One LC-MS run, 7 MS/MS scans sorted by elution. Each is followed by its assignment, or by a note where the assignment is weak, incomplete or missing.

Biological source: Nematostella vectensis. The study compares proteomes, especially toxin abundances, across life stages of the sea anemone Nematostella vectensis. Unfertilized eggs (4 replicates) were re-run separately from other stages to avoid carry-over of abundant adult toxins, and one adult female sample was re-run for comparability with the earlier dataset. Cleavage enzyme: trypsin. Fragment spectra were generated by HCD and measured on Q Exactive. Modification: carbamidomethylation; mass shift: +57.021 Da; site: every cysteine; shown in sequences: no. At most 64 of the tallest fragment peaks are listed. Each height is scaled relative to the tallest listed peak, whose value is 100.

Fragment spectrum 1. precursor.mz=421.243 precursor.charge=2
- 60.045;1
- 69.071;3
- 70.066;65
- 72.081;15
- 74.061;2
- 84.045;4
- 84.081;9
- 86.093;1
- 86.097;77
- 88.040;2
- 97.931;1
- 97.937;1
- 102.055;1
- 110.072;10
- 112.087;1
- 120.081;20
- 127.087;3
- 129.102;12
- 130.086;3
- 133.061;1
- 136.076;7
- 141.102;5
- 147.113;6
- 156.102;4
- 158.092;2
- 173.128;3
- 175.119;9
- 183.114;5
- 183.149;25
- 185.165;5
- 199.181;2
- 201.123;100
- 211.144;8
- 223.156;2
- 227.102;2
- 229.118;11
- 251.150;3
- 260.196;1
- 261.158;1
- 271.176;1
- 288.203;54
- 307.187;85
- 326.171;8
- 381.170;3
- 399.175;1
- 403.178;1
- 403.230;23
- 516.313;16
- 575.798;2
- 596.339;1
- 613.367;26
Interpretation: none found

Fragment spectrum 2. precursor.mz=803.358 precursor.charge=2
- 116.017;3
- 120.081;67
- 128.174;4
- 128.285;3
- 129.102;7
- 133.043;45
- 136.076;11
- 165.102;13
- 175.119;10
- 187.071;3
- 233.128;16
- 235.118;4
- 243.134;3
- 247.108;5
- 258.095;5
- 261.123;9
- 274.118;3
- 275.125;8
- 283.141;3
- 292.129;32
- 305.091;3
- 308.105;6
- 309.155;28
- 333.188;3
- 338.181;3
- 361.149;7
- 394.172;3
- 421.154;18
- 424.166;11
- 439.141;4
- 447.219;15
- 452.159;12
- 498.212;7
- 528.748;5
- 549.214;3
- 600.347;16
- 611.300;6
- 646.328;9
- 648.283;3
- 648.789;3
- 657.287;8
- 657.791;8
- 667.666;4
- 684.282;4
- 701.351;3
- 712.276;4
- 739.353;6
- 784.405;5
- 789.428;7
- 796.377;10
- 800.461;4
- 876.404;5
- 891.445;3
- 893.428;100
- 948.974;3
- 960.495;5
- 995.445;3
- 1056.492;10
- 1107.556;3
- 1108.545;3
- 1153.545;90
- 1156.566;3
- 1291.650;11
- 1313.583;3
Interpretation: none found

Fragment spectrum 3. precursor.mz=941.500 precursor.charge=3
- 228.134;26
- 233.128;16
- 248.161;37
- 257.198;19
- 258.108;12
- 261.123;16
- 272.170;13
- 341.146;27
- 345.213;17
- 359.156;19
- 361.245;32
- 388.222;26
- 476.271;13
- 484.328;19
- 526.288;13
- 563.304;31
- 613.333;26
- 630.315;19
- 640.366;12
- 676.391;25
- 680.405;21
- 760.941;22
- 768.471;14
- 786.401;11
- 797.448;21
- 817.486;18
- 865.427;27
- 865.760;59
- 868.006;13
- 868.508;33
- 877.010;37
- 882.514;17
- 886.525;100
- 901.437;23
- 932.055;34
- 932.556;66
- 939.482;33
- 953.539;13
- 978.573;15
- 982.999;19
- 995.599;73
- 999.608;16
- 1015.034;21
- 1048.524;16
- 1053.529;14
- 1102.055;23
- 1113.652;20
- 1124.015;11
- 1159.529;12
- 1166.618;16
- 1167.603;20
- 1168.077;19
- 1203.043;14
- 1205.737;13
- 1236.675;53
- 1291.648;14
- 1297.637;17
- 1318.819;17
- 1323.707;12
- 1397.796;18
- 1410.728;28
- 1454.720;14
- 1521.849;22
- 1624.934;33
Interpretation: unknown
Seems to contain ions of: KKGGIGNINIPILSDLTK (2+, m/z 941.06): y(2) (248.161) | b(2) (257.198) | y(3) (361.245) | y(4) (476.271) | b(5) (484.328) | y(5) (563.304) | y(6) (676.391) | b(8) (768.471) | b(9) (882.514) | y(8) (886.525) | b(10) (995.599) | y(9) (999.608) | y(10) (1113.652) | b(12) (1205.737) | b(13) (1318.819) | y(13) (1397.796) | y(16) (1624.934)

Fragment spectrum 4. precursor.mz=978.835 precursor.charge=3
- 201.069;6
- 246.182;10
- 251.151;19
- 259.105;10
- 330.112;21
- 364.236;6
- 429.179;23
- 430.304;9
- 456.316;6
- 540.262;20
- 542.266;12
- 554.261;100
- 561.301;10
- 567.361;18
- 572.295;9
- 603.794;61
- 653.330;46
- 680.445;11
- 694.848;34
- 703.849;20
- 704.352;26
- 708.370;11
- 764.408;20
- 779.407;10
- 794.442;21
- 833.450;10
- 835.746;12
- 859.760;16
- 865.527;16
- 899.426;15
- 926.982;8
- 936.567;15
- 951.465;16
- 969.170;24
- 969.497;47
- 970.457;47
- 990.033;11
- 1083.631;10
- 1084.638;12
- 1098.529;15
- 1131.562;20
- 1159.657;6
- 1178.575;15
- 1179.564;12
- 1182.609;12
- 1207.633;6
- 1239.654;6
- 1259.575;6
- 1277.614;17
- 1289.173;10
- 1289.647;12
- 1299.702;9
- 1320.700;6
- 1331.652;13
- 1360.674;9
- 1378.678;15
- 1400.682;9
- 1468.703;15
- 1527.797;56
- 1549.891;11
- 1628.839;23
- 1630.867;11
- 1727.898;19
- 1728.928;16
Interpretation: no reliable match

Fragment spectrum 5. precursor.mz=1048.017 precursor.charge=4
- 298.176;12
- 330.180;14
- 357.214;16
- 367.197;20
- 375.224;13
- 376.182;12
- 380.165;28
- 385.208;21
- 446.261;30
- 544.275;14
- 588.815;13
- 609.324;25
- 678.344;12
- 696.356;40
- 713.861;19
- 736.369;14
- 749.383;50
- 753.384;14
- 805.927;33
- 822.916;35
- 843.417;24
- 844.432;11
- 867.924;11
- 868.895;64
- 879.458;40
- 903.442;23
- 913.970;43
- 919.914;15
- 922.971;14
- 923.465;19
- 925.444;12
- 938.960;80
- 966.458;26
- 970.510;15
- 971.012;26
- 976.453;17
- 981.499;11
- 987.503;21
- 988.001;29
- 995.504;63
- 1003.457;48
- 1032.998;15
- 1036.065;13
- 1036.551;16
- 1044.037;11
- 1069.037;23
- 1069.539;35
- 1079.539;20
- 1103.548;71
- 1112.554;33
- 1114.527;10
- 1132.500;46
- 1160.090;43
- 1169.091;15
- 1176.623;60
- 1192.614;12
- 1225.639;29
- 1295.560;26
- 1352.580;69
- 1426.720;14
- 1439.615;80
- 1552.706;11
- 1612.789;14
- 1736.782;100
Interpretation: NQSTSVDKVTAEQTSWELVCSLLGESYPINVTYIGDGK, 0.60
Identified fragments: y(11) (1176.623) | y(13)^2 (713.861) | y(7) (753.384) | y(13) (1426.720) | y(15) (1612.789) | y(11)^2 (588.815) | y(4) (376.182) | b(11)-NH3 (1114.527)

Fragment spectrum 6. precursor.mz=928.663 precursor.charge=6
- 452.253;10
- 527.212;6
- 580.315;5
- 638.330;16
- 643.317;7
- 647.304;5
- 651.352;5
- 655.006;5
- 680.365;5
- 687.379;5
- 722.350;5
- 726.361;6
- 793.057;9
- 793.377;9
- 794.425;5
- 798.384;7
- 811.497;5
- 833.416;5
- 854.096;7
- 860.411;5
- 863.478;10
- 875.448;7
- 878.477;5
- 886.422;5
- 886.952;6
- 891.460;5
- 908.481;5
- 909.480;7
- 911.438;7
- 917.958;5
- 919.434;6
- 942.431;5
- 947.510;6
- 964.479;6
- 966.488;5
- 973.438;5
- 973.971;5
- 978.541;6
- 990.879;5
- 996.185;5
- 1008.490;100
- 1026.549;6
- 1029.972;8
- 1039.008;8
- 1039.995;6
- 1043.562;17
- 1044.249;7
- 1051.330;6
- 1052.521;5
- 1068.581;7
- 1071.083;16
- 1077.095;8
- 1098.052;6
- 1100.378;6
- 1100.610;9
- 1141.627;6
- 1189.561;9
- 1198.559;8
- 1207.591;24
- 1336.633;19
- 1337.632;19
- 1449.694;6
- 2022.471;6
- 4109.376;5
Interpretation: unidentified

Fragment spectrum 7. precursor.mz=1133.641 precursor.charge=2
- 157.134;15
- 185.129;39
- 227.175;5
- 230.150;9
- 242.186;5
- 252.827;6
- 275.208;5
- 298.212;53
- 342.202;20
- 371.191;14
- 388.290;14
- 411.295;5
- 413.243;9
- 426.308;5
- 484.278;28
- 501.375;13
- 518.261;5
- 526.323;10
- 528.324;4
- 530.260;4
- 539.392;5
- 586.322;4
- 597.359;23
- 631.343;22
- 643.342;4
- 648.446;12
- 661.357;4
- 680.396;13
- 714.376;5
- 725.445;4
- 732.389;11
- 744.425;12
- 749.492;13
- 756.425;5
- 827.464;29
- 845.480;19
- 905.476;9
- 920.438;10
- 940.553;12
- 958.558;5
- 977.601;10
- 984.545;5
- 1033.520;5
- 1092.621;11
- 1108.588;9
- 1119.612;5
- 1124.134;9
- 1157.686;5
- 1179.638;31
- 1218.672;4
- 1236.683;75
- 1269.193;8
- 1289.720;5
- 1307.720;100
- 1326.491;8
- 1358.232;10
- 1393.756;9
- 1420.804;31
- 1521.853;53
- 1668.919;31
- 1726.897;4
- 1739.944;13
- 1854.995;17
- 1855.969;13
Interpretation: not identified